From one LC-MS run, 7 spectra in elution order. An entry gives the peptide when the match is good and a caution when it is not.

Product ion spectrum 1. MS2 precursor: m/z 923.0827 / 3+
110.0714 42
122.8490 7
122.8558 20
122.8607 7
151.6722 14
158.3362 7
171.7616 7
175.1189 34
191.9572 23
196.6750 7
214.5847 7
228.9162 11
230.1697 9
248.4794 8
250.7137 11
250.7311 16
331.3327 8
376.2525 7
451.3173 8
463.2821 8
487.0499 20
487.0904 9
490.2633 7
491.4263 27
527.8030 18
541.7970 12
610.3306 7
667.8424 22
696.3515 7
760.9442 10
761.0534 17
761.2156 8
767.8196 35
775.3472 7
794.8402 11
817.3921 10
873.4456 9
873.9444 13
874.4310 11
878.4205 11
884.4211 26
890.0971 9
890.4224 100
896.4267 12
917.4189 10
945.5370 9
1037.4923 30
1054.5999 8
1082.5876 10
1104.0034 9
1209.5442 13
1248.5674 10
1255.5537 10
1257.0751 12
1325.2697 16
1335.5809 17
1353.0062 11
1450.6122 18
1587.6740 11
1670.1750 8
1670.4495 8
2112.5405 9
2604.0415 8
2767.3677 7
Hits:
#1 [TMTpro]-ASPALGSGHHDGS[Phospho]GDSLEMSSLDR, 90%
Peak identities: 890.4224 [prec-H3PO4+++]; 110.0714 [imm. H]; 175.1189 [y1]; 1037.4923 [y9]; 667.8424 [b11++]; 1450.6122 [y14-H3PO4]; 1335.5809 [y13-H3PO4]; 1209.5442 [y11]; 541.7970 [b9++]; 1587.6740 [y15-H3PO4]; 917.4189 [prec-NH3+++]; 1082.5876 [b9]; 1104.0034 [y22-H3PO4++]; 945.5370 [b8]; 1054.5999 [a9]; 463.2821 [b2]; 376.2525 [b1]; 696.3515 [b12++]; 610.3306 [b10++]; 490.2633 [y4]

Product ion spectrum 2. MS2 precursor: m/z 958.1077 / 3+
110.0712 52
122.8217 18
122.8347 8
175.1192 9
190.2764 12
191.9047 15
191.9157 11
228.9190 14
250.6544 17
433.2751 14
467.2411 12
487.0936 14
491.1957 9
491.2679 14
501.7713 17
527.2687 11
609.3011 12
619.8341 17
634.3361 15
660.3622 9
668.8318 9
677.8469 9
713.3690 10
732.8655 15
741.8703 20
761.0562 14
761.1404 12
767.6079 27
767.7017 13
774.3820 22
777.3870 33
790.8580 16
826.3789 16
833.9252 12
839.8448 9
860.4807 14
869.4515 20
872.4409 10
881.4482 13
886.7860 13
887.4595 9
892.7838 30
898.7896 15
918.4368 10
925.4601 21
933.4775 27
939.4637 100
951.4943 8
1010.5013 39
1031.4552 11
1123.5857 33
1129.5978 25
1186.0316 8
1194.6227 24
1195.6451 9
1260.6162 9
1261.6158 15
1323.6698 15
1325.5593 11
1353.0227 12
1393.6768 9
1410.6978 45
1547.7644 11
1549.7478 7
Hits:
#1 [TMTpro]-QS[Phospho]ASFGS[Phospho]PVHSEALAPESVSHQR, 50%
#2 [TMTpro]-QSAS[Phospho]FGS[Phospho]PVHSEALAPESVSHQR, 45%
Peak identities (best match): 939.4637 [y8]; 110.0712 [imm. H]; 1410.6978 [y13]; 1010.5013 [y9]; 1123.5857 [y10]; 1194.6227 [y11]; 774.3820 [y14++]; 790.8580 [b12-H3PO4++]; 826.3789 [b13-H3PO4++]; 1323.6698 [y12]; 433.2751 [b1]; 1325.5593 [b9]; 527.2687 [y4]; 1547.7644 [y14]; 1031.4552 [b7-H3PO4]; 918.4368 [b15-H3PO4++]; 713.3690 [y6]; 872.4409 [y16++]; 175.1192 [y1]; 1393.6768 [y13-NH3]; 660.3622 [b4-H3PO4]; 839.8448 [b12++]

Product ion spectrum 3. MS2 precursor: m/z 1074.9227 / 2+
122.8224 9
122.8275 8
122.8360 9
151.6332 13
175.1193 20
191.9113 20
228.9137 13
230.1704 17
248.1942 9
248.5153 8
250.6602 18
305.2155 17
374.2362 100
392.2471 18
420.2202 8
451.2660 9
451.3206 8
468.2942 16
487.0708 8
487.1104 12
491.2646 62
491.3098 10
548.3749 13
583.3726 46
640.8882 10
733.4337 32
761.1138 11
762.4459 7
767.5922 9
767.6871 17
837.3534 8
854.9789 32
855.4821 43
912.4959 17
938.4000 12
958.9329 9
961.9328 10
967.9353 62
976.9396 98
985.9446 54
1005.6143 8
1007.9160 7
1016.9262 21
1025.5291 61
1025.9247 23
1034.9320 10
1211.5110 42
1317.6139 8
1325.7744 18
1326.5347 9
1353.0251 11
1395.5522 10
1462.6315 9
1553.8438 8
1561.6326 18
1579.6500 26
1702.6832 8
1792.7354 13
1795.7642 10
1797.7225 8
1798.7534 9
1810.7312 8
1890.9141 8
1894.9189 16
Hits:
#1 [TMTpro]-S[Phospho]PSS[Phospho]DSWTC[Carbamidomethyl]ADASTGR, 80%
#2 [TMTpro]-S[Phospho]PS[Phospho]SDSWTC[Carbamidomethyl]ADASTGR, 10%
#3 [TMTpro]-SPS[Phospho]S[Phospho]DSWTC[Carbamidomethyl]ADASTGR, 5%
Peak identities (best match): 1211.5110 [y11]; 1579.6500 [y15-H3PO4]; 1025.9247 [prec-H3PO4++]; 175.1193 [y1]; 305.2155 [tag ion]; 938.4000 [y9]; 1395.5522 [y13-H3PO4]; 1326.5347 [y12]; 420.2202 [y4]; 837.3534 [y8]

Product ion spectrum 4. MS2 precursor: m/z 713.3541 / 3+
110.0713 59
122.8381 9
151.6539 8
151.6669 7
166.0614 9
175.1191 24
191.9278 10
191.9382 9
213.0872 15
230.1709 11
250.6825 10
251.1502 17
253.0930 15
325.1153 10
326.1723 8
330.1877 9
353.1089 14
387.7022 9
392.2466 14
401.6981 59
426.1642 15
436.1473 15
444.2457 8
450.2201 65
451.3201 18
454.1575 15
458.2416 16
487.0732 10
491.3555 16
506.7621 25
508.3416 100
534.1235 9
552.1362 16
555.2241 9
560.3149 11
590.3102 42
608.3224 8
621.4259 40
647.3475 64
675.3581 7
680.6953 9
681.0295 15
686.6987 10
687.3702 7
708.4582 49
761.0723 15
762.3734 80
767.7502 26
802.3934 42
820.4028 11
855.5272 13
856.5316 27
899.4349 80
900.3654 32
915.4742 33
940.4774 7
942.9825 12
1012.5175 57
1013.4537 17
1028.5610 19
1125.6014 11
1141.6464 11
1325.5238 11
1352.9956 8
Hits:
#1 [TMTpro]-SES[Phospho]PDLILHDSGVSAAR, 98%
Peak identities: 762.3734 [y8]; 899.4349 [y9]; 450.2201 [y9++]; 647.3475 [y7]; 110.0713 [imm. H]; 1012.5175 [y10]; 590.3102 [b3-H3PO4]; 802.3934 [b5-H3PO4]; 915.4742 [b6-H3PO4]; 900.3654 [b5]; 506.7621 [y10++]; 175.1191 [y1]; 1028.5610 [b7-H3PO4]; 1013.4537 [b6]; 251.1502 [internal-LH]; 253.0930 [internal-HD]; 213.0872 [internal-PD]; 681.0295 [prec-H3PO4+++ 13C]; 392.2466 [b1]; 560.3149 [y6]; 1125.6014 [y11]; 1141.6464 [b8-H3PO4]; 680.6953 [prec-H3PO4+++]; 326.1723 [internal-PDL]; 687.3702 [b4-H3PO4]

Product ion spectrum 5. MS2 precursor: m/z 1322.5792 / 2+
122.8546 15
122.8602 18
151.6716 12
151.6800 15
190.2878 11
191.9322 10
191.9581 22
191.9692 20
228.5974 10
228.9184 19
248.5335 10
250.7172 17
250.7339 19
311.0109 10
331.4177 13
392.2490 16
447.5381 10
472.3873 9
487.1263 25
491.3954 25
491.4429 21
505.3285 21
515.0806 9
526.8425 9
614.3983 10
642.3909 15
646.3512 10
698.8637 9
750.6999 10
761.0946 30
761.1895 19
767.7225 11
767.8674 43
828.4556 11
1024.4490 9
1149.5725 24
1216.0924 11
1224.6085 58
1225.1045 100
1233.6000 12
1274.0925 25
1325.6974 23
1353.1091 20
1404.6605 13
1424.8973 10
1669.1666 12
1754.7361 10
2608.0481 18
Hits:
#1 [TMTpro]-SLHGEFS[Phospho]AS[Phospho]DSSLTDIQETR, 85%
#2 another sequence or form, 15%
Peak identities: 1149.5725 [y10]; 505.3285 [b2]; 392.2490 [b1]; 642.3909 [b3]; 1404.6605 [y13-H3PO4]; 828.4556 [b5]; 614.3983 [a3]; 646.3512 [y5]

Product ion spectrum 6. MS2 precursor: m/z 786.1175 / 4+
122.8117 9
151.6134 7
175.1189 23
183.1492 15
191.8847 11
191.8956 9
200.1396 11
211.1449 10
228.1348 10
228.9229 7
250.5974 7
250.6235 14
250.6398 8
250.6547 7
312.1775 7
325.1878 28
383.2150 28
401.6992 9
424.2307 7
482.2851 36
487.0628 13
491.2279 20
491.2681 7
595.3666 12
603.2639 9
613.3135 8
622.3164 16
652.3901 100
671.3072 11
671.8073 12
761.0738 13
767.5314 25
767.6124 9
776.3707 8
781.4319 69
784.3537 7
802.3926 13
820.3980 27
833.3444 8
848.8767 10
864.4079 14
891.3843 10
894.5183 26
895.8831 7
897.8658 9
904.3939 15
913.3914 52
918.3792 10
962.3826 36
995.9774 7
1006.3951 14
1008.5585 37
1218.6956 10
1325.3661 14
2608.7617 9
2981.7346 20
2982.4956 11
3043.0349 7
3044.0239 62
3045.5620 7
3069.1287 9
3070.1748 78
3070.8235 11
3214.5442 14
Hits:
#1 [TMTpro]-ET[Phospho]TSDPSRT[Phospho]PEEEPLNLEGLVAHR, 40%
#2 [TMTpro]-ET[Phospho]TSDPS[Phospho]RTPEEEPLNLEGLVAHR, 20%
#3 [TMTpro]-ETT[Phospho]SDPSRT[Phospho]PEEEPLNLEGLVAHR, 15%
#4 [TMTpro]-ETTS[Phospho]DPSRT[Phospho]PEEEPLNLEGLVAHR, 15%
#5 another sequence or form, 10%
Peak identities (best match): 652.3901 [y6]; 781.4319 [y7]; 913.3914 [b13-H3PO4++]; 1008.5585 [y9]; 962.3826 [b13++]; 482.2851 [y4]; 325.1878 [internal-PLN]; 383.2150 [y3]; 820.3980 [b5-H3PO4]; 894.5183 [y8]; 175.1189 [y1]; 183.1492 [internal-PL-CO]; 671.8073 [b9-H3PO4++ 13C]; 595.3666 [y5]; 671.3072 [b9-H3PO4++]; 200.1396 [internal-LN-CO]; 848.8767 [b12-H3PO4++]; 228.1348 [internal-LN]; 1218.6956 [y11]; 211.1449 [internal-PL]; 918.3792 [b5]; 897.8658 [b12++]; 833.3444 [b11++]; 784.3537 [b11-H3PO4++]; 312.1775 [y2]

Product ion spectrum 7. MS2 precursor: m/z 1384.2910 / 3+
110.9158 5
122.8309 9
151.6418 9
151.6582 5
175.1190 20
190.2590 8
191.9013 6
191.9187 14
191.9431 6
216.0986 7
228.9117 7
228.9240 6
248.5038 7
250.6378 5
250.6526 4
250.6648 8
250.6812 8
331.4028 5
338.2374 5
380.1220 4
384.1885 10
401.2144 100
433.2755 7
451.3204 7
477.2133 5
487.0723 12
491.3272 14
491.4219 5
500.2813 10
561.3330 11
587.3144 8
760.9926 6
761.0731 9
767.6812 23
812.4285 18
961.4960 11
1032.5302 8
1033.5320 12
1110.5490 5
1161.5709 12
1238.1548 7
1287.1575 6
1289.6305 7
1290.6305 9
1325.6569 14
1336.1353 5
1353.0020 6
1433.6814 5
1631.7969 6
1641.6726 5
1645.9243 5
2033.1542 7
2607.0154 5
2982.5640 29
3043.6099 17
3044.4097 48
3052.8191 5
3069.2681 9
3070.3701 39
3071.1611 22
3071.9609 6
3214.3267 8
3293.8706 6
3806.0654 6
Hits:
#1 [TMTpro]-QQGLDDAEQGSLSDDAASVS[Phospho]QIQSQTQS[Phospho]PQSVPER, 25%
#2 [TMTpro]-QQGLDDAEQGSLS[Phospho]DDAASVSQIQSQTQS[Phospho]PQSVPER, 25%
#3 [TMTpro]-QQGLDDAEQGSLSDDAAS[Phospho]VSQIQSQTQS[Phospho]PQSVPER, 25%
#4 another sequence or form, 25%
Peak identities (best match): 401.2144 [y3]; 175.1190 [y1]; 812.4285 [y7]; 1325.6569 [y12-H3PO4]; 1161.5709 [b8]; 961.4960 [b6]; 561.3330 [b2]; 500.2813 [y4]; 384.1885 [y3-NH3]; 1290.6305 [b9 13C]; 587.3144 [y5]; 1032.5302 [b7]; 1289.6305 [b9]; 433.2755 [b1]; 216.0986 [internal-QS]; 1433.6814 [b11]; 1110.5490 [y10-H3PO4]

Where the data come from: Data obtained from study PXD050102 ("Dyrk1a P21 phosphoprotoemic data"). Material from Mus musculus was analysed. Sample details: material: whole brain; time: postnatal day 21; extract: phosphopeptide immunoaffinity enrichment. Proteolytic enzyme: trypsin. These are HCD spectra acquired on Orbitrap Fusion.